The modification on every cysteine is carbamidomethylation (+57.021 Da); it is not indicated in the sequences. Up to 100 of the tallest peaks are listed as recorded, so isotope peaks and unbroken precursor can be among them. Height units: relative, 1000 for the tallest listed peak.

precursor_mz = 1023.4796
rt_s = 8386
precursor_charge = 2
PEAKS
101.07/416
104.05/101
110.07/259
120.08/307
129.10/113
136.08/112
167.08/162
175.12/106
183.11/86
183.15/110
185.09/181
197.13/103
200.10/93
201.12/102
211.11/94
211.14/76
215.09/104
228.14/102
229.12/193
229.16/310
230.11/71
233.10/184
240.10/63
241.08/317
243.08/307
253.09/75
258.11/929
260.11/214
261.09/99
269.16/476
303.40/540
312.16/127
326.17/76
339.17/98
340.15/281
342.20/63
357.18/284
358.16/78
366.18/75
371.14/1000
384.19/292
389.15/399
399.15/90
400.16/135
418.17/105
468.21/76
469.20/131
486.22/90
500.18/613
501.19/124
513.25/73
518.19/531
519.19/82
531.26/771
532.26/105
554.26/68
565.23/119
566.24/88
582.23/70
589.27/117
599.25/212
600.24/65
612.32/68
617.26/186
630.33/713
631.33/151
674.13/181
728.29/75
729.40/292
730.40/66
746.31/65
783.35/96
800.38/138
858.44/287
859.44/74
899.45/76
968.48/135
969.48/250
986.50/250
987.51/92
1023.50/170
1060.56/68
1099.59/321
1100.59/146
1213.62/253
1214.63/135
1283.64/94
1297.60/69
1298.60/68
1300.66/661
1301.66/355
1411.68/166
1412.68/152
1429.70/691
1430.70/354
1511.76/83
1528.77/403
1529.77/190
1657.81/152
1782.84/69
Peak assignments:
y2 +HL: 269.16
y3 +D: 384.19
y4 +F: 531.26
y5 +V: 630.33
y6 +V: 729.40
y7 +E: 858.44
y8 +Q: 986.50
y9 +L: 1099.59
y10 +N: 1213.62
y11 +S: 1300.66
y12 +E: 1429.70
y13 +V: 1528.77
y14 +E: 1657.81
b2 +EM: 261.09
b3 +Q: 389.15
b4 +E: 518.19
b5 +V: 617.26
b6 +E: 746.31
y3-H2O: 366.18
y4-H2O: 513.25
y5-H2O: 612.32
y8-H2O: 968.48
y8-NH3: 969.48
y11-NH3: 1283.64
y12-H2O: 1411.68
y13-NH3: 1511.76
b2-H2O: 243.08
b3-H2O: 371.14
b4-H2O: 500.18
b5-H2O: 599.25
b5-NH3: 600.24
b6-H2O: 728.29
a2: 233.10
a5: 589.27
EV-CO internal: 201.12
EV-H2O internal: 211.11
NL internal: 228.14
EV internal: 229.12
QE-CO internal: 230.11
QE-H2O internal: 240.10
DH internal: 253.09
QE internal: 258.11
MQ internal: 260.11
QEV-H2O internal: 339.17
EVE-H2O internal: 340.15
QEV internal: 357.18
EVE internal: 358.16
FDH internal: 400.16
QEVE internal: 486.22
Imm-Q: 101.07
Imm-M: 104.05
Imm-H: 110.07
Imm-F: 120.08
b4-H2O isotope: 501.19
b4 isotope: 519.19
y4 isotope: 532.26
y5 isotope: 631.33
y6 isotope: 730.40
y7 isotope: 859.44
y8 isotope: 987.51
y9 isotope: 1100.59
y10 isotope: 1214.63
y11 isotope: 1301.66
y12-H2O isotope: 1412.68
y12 isotope: 1430.70
y13 isotope: 1529.77
Rank 1: EMQEVESNLQEVVFDHL (confident, 99%)
PTMs: none
Chemical formula: C88H136N22O32S
Calculated monoisotopic mass: 2044.9412 Da
Bond coverage: 14 of 16
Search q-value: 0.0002
Protein's organism: Drosophila melanogaster
Measured neutral mass: 2044.945 Da

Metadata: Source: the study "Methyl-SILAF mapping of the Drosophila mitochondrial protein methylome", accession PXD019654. Taxon: Drosophila melanogaster. The peptides result from digestion with trypsin. Fragmentation by HCD.